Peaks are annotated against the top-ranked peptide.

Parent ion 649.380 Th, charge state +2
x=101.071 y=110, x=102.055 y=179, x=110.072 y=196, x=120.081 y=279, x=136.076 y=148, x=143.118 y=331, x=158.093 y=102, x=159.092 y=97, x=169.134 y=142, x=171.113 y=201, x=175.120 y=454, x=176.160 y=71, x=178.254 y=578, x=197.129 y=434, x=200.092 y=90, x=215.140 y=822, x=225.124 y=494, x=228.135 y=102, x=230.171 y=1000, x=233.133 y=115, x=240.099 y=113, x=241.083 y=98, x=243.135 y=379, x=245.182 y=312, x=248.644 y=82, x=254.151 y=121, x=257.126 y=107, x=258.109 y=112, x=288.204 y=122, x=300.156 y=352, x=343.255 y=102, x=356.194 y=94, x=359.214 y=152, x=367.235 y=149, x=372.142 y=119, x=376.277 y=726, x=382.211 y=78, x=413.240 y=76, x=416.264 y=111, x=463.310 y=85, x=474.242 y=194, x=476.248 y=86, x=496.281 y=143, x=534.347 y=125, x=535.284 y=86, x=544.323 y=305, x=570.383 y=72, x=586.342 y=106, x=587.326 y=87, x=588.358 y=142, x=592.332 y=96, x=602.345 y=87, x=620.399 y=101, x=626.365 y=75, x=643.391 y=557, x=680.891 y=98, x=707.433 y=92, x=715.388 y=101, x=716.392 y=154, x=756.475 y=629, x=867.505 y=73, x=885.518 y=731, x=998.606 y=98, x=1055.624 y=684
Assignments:
mz,ion
215.140,a2
885.518,y7
1055.624,y9
756.475,y6
643.391,y5
225.124,b2-H2O
175.120,y1
243.135,b2
300.156,b3
143.118,int LG-CO
544.323,y4
171.113,int LG
102.055,a1
288.204,y2
416.264,y3
101.071,immonium Q
257.126,int QQ
228.135,int VQ
158.093,y1-NH3
998.606,y8
356.194,int VQQ
413.240,b4
626.365,y5-NH3
867.505,y7-H2O
Interpretation: ELGLEIVQQLR
Probability correct: 99%
PTMs: none | Molecular formula: C57H100N16O18 | Explained intensity: 50% | Bond coverage: 9 of 10 | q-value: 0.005 | Protein: Anaerobic ribonucleoside-triphosphate reductase (Dhaf_0351, B8G1P5) | Species: Desulfitobacterium hafniense | Neutral mass: 1296.745 Da | Stretches of unproven order: E1-L2

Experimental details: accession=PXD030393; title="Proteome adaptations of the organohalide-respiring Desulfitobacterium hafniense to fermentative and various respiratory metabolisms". Sample: Desulfitobacterium hafniense DCB-2. The protein sample was treated with trypsin for digestion. Precursors were fragmented using HCD; instrument: Orbitrap Fusion Lumos.